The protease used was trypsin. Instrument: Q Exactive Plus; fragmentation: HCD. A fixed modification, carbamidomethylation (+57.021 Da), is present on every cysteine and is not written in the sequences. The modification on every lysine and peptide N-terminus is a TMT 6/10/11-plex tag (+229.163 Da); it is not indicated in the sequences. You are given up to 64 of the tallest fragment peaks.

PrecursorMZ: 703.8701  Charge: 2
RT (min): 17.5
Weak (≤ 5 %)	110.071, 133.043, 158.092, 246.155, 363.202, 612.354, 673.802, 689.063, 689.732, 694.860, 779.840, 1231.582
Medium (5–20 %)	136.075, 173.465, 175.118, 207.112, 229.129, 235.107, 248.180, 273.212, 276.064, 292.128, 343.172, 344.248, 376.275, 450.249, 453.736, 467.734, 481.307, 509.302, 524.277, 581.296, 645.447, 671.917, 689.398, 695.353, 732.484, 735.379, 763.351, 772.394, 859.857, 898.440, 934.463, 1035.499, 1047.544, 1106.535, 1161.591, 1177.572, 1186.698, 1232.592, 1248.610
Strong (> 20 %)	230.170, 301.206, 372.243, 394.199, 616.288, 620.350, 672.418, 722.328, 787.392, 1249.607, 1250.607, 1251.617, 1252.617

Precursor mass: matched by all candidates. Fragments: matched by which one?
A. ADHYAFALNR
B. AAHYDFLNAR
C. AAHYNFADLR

B, peptide AAHYDFLNAR. Matching the b and y ions to the spectrum gives 8 for A, 18 for B and 8 for C.

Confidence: secure, 99%
Fragment ions: 620.35 y5, 787.39 b5, 230.17 whole tag, 394.20 b5²⁺, 301.21 b1, 372.24 b2, 898.44 y7, 175.12 y1, 1035.50 y8, 1106.54 y9, 467.73 b6²⁺, 509.30 b3, 136.08 Y immonium, 273.21 a1, 934.46 b6, 735.38 y6, 581.30 b8²⁺, 481.31 a3, 695.35 prec-NH3²⁺, 344.25 a2, 1161.59 b8, 1047.54 b7, 343.17 y3-NH3, 524.28 b7²⁺, 229.13 y2-NH3, 158.09 y1-NH3, 694.86 prec-H2O²⁺, 110.07 H immonium, 246.16 y2